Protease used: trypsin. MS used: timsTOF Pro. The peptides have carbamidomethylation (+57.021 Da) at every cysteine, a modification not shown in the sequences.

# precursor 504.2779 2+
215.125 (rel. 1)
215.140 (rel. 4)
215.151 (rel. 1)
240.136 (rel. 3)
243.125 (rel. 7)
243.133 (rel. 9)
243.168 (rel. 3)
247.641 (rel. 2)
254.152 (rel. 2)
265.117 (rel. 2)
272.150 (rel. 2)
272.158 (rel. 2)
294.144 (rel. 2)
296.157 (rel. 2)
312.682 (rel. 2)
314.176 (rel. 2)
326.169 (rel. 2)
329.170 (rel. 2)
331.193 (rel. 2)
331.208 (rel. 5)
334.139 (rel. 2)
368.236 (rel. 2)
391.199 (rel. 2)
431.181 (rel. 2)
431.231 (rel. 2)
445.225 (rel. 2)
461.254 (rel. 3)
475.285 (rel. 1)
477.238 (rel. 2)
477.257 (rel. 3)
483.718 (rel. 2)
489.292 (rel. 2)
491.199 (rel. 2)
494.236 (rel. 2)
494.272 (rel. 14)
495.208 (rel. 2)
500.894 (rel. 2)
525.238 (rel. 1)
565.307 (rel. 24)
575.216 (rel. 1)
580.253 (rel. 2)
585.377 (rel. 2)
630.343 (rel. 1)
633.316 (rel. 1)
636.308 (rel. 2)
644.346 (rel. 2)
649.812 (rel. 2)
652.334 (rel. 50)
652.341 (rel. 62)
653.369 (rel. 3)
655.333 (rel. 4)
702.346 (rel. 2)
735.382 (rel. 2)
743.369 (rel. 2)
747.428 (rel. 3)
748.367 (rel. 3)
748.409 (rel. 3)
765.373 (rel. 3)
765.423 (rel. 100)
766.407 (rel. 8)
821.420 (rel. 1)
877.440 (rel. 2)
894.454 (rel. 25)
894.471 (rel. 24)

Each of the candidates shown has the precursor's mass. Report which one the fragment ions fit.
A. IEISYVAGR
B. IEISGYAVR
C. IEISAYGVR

C = IEISAYGVR. Matched b and y ion counts: 5 for A, 5 for B and 8 for C.

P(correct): 99%
What each peak is:
331.208: y3
494.272: y4
247.641: y4 2+
565.307: y5
652.341: y6
765.423: y7
894.471: y8
243.133: b2
877.440: y8-NH3
215.140: a2
254.152: int(ISA-H2O)
272.158: int(ISA)
391.199: int(AYGV)